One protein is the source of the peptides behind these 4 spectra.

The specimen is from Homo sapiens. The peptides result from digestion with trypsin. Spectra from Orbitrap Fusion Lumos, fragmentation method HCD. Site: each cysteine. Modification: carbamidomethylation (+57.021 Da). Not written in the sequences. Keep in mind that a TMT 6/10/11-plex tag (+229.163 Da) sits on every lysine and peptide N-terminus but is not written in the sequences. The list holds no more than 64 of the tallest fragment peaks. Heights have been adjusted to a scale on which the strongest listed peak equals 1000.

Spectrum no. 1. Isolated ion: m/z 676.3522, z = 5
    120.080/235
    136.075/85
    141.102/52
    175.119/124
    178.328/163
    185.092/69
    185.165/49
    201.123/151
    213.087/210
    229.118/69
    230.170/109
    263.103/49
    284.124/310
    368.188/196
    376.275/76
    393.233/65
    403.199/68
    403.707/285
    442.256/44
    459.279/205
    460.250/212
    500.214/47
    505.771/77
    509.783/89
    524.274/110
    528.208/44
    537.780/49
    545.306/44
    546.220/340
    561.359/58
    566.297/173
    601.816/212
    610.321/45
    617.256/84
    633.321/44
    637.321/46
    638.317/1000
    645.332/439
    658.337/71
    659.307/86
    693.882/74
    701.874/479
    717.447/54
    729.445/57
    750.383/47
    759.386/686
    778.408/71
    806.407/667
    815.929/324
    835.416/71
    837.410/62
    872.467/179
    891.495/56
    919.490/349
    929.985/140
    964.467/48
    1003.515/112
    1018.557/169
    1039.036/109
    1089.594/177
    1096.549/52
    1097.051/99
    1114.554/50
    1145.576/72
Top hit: YMNPAIVAPDAFDIIDLSAGGQLTTDQRR 99%
Assigned peaks: 120.080 (imm F), 136.075 (imm Y), 175.119 (y1), 185.092 (internal PD-CO), 201.123 (internal LS), 213.087 (internal PD), 229.118 (internal DI), 230.170 (intact tag), 263.103 (internal FD), 284.124 (internal APD), 393.233 (b1), 442.256 (y3-NH3), 459.279 (y3), 524.274 (b2), 537.780 (y9++), 546.220 (internal PDAFD), 566.297 (y10++), 601.816 (y11++), 610.321 (a3), 638.317 (b3), 645.332 (y12++), 659.307 (internal PDAFDI), 701.874 (y13++), 750.383 (y14-H2O++), 759.386 (y14++), 778.408 (a5), 806.407 (b5), 815.929 (y15++), 872.467 (y16++), 891.495 (a6), 919.490 (b6), 929.985 (y17++), 1003.515 (y18++), 1018.557 (b7), 1039.036 (y19++), 1089.594 (b8), 1096.549 (y20++), 1097.051 (y20++ iso1), 1114.554 (y10-NH3)

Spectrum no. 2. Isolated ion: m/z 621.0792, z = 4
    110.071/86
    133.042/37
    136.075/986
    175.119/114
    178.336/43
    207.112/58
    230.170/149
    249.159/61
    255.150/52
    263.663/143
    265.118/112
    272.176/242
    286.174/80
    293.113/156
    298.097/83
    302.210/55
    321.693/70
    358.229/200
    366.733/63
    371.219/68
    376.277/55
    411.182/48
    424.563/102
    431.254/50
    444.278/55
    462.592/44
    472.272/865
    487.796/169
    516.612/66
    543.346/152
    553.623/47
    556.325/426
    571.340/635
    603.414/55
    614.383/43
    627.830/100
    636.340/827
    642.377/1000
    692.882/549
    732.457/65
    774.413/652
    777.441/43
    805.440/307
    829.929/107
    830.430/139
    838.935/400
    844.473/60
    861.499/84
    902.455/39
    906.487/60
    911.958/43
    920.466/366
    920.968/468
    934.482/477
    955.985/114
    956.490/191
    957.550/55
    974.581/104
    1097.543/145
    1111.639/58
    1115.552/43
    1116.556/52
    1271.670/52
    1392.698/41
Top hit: QNVAYEYLCHLEEAKR 99%
Assigned peaks: 110.071 (imm H), 133.042 (imm C(cam)), 136.075 (imm Y), 175.119 (y1), 230.170 (intact tag), 265.118 (internal YE-CO), 293.113 (internal YE), 298.097 (internal CH), 302.210 (y3++), 358.229 (b1), 366.733 (y4++), 371.219 (y7+++), 411.182 (internal LCH), 424.563 (y8+++), 431.254 (y5++), 444.278 (a2), 472.272 (b2), 487.796 (y6++), 516.612 (y10+++), 543.346 (a3), 556.325 (y7++), 571.340 (b3), 603.414 (y3), 614.383 (a4), 627.830 (y8-NH3++), 636.340 (y8++), 642.377 (b4), 692.882 (y9++), 732.457 (y4), 774.413 (y10++), 777.441 (a5), 805.440 (b5), 829.929 (y11-H2O++), 830.430 (y11-H2O++ iso1), 838.935 (y11++), 844.473 (y5-NH3), 861.499 (y5), 906.487 (a6), 911.958 (y12-NH3++), 920.466 (y12++), 920.968 (y12++ iso1), 934.482 (b6), 955.985 (y13++), 956.490 (y13++ iso1), 957.550 (y6-NH3), 974.581 (y6), 1097.543 (b7), 1111.639 (y7), 1271.670 (y8)

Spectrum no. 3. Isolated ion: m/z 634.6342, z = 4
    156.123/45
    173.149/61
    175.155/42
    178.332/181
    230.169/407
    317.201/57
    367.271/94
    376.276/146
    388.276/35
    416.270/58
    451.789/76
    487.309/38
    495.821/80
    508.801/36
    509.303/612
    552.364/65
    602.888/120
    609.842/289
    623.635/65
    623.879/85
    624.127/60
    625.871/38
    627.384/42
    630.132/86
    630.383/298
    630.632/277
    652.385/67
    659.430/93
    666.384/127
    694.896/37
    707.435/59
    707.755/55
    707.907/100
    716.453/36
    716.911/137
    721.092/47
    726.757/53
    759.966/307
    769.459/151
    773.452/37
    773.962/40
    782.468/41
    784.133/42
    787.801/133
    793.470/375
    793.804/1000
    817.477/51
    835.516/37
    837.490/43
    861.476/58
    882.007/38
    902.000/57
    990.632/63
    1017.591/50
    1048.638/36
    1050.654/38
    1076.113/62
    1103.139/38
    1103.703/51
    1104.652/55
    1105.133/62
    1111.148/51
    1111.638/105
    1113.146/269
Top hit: SVKEDSNLTLQEKK 99%
Assigned peaks: 230.169 (intact tag), 317.201 (b1), 367.271 (y2++), 376.276 (y1), 388.276 (a2), 416.270 (b2), 451.789 (b4++), 487.309 (y4-NH3++), 495.821 (y4++), 509.303 (b5++), 552.364 (y5++), 602.888 (y6++), 609.842 (b7++), 630.132 (precursor-H2O++++), 630.383 (precursor-NH3++++), 630.632 (precursor-NH3++++ iso1), 659.430 (y7++), 666.384 (b8++), 707.907 (b9-H2O++), 716.453 (y8++), 716.911 (b9++), 759.966 (y9++), 773.452 (b10++), 817.477 (y10++), 837.490 (b11++), 882.007 (y11++), 902.000 (b12++), 990.632 (y4), 1017.591 (b5)

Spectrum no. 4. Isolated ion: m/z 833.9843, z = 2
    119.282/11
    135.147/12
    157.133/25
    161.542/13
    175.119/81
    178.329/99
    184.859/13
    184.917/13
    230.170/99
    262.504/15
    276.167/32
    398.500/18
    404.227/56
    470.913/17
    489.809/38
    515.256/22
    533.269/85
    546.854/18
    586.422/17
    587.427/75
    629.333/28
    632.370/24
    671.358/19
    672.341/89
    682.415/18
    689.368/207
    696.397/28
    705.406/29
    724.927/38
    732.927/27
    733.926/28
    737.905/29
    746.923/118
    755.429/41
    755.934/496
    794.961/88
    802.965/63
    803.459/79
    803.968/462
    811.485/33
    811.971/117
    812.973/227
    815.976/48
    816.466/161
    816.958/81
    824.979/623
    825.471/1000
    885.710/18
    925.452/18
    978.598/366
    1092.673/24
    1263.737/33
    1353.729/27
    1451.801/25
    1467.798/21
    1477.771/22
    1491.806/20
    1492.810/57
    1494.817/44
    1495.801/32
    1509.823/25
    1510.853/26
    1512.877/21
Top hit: KIYDREQTR 99%
Assigned peaks: 175.119 (y1), 230.170 (intact tag), 276.167 (y2), 404.227 (y3), 489.809 (b4++), 515.256 (y4-H2O), 533.269 (y4), 587.427 (b1), 632.370 (b6++), 671.358 (y5-H2O), 672.341 (y5-NH3), 689.368 (y5), 696.397 (b7++), 746.923 (b8++), 824.979 (precursor-H2O++), 825.471 (precursor-NH3++), 978.598 (b4), 1263.737 (b6)

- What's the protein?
  Ras GTPase-activating-like protein IQGAP1 (IQGAP1, P46940).